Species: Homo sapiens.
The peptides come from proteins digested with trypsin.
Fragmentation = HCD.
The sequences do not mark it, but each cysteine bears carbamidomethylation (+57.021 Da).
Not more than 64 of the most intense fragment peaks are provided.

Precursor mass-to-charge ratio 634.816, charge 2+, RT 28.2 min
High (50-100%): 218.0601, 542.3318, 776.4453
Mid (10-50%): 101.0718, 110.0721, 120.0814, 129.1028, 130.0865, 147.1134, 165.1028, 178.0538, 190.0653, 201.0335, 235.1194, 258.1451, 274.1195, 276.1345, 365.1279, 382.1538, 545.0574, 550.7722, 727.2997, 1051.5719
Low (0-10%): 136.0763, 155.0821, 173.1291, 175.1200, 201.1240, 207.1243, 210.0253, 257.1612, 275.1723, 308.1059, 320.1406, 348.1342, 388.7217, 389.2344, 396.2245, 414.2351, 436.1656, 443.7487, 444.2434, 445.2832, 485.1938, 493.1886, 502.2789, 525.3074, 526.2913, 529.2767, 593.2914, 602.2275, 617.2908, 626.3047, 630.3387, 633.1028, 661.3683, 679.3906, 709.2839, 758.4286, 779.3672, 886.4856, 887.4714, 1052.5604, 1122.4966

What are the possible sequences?
#1 GCFQPHPGLQK | very strong

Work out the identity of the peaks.
101.07 -> immonium Q; 110.07 -> immonium H; 120.08 -> immonium F; 129.10 -> y1-18; 130.09 -> y1-17; 147.11 -> y1; 155.08 -> int(PG); 190.07 -> a2; 207.12 -> int(PH-28); 218.06 -> b2; 235.12 -> int(PH); 257.16 -> y2-18; 258.15 -> y2-17; 275.17 -> y2; 276.13 -> int(FQ); 308.11 -> int(CF); 365.13 -> b3; 388.72 -> y7^2+; 396.22 -> int(PGLQ); 436.17 -> int(CFQ); 444.24 -> y8-17^2+; 445.28 -> y4; 493.19 -> b4; 502.28 -> int(PHPGL); 525.31 -> y5-17; 526.29 -> y9^2+; 542.33 -> y5; 626.30 -> p-17^2+; 630.34 -> int(PHPGLQ); 679.39 -> y6; 709.28 -> b6-18; 727.30 -> b6; 776.45 -> y7; 887.47 -> y8-17; 1051.57 -> y9

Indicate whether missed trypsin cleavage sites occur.
No.

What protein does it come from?
Ski oncogene (SKI, P12755), residues 9 to 19.

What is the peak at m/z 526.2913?
Ion y9^2+ is the peak at m/z 526.2913: the last 9 residues (FQPHPGLQK), charge 2+.